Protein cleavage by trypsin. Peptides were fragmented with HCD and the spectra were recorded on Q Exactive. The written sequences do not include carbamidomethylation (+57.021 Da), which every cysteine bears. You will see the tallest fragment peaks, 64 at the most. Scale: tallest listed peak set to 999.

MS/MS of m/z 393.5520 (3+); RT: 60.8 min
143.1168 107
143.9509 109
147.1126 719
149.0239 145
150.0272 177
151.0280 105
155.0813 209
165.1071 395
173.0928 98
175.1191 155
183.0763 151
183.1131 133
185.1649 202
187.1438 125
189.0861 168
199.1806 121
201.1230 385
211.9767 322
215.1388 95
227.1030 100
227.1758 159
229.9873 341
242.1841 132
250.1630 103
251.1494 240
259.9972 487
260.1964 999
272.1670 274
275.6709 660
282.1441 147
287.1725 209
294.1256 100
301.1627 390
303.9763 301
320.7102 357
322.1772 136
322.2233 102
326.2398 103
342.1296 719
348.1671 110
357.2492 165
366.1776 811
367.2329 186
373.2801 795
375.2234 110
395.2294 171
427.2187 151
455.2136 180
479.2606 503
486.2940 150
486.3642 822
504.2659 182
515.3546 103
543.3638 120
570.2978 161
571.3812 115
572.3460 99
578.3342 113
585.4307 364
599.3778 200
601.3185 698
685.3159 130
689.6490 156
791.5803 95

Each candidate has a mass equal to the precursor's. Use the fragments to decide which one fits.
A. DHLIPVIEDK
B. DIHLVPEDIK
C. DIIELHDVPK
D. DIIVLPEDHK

DIHLVPEDIK, option B.

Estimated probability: 99%
Peak labels: 147.1126: y1, 201.1230: a2, 242.1841: y2-H2O, 260.1964: y2, 301.1627: y5(2+), 342.1296: internal-PED, 348.1671: b3-H2O, 366.1776: b3, 375.2234: y3, 455.2136: internal-PEDI, 479.2606: b4, 504.2659: y4, 578.3342: b5, 601.3185: y5